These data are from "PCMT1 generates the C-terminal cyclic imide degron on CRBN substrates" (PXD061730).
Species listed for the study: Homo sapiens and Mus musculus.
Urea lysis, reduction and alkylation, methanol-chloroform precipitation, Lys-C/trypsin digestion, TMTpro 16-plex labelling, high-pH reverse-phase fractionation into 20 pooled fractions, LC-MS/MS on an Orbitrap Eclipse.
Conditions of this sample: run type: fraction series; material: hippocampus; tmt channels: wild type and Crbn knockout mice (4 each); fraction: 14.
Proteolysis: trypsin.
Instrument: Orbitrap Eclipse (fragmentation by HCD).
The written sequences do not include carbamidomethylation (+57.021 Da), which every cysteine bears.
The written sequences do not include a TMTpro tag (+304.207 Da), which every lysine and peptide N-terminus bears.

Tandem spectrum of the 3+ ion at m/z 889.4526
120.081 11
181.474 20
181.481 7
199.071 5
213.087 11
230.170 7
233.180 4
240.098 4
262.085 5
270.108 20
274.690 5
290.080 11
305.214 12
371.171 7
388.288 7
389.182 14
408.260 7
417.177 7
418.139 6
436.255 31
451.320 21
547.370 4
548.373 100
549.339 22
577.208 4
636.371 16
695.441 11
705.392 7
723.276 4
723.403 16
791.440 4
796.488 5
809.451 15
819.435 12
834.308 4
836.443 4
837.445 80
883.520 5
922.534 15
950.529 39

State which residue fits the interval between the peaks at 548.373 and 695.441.
Taking the difference yields 147.068, in agreement with phenylalanine (F), residue mass 147.068.

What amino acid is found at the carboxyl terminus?
Residue: lysine (K).

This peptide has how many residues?
18 residues long.

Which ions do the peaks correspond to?
- 548.373: y2
- 837.445: b5
- 950.529: b6
- 436.255: b1
- 549.339: b2
- 451.320: y1
- 270.108: internal PDG
- 636.371: b3
- 723.403: b4
- 809.451: a5
- 922.534: a6
- 305.214: cleaved tag
- 819.435: b5-H2O
- 290.080: internal CE
- 120.081: immonium F
- 695.441: y3
- 213.087: internal PD
- 705.392: b4-H2O
- 408.260: a1
- 417.177: internal PDGF
- 418.139: internal CEQ
- 262.085: internal CE-CO
- 274.690: y2++
- 883.520: y5
- 796.488: y4
- 577.208: internal PDGFC

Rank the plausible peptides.
MLSSNIPDGFCEQSTFPK (99%)

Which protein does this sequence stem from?
480-kDa ankyrinG (Ank3, W6PPR4, Mus musculus), residues 2960 to 2977.

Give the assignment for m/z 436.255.
m/z 436.255 is labelled b1, which refers to the first residue (M), charge 1+.

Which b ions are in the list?
b1, b2, b3, b4, b5 and b6.